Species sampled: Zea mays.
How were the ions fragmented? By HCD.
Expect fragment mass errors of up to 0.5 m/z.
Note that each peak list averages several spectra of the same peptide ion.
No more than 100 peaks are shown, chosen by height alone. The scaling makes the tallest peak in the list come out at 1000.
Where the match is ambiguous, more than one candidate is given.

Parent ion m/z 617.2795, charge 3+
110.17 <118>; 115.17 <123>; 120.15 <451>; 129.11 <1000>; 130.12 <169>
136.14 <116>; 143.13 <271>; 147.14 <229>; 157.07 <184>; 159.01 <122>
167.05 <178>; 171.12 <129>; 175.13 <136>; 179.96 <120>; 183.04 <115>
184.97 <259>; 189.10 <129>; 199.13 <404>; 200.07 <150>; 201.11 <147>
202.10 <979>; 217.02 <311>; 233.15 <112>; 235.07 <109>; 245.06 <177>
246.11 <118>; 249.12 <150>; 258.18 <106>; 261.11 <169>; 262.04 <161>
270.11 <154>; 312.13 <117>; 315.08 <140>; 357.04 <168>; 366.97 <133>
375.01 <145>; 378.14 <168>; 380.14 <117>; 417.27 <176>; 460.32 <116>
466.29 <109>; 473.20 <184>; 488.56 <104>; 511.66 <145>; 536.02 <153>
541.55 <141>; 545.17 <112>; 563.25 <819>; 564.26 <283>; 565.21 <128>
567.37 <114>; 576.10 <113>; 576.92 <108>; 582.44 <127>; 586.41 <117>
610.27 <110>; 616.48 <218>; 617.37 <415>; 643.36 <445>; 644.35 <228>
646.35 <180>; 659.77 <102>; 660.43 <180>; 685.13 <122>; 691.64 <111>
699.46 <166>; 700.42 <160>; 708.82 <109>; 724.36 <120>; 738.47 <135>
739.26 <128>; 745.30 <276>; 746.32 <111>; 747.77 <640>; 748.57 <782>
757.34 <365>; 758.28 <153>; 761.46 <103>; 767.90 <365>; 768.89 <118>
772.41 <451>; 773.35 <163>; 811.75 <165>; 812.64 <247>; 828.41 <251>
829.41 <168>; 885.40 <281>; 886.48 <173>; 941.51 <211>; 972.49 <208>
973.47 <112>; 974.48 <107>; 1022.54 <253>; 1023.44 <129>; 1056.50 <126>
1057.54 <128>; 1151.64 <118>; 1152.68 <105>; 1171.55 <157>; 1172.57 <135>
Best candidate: SN(deam)LSEFDDLAGHPGFDK
Reliability: confident
Not ruled out: n/a
Mods: deamidation on N2 | Molecular formula: C81H116N20O30 | Stretches of unproven order: S1-L3, G11-H12, G14-D16
What each peak is: 147.14 is y1, 466.29 is y4, 563.25 is y5, 757.34 is y7, 828.41 is y8, 941.51 is y9, 1056.50 is y10, 1171.55 is y11, 586.41 is y11++, 659.77 is y12++, 724.36 is y13++, 767.90 is y14++, 202.10 is b4++, 1022.54 is b9, 129.11 is y1-H2O, 175.13 is a2, 110.17 is immonium H, 120.15 is immonium F, 564.26 is y5 isotope, 758.28 is y7 isotope, 829.41 is y8 isotope, 1023.44 is b9 isotope, 1172.57 is y11 isotope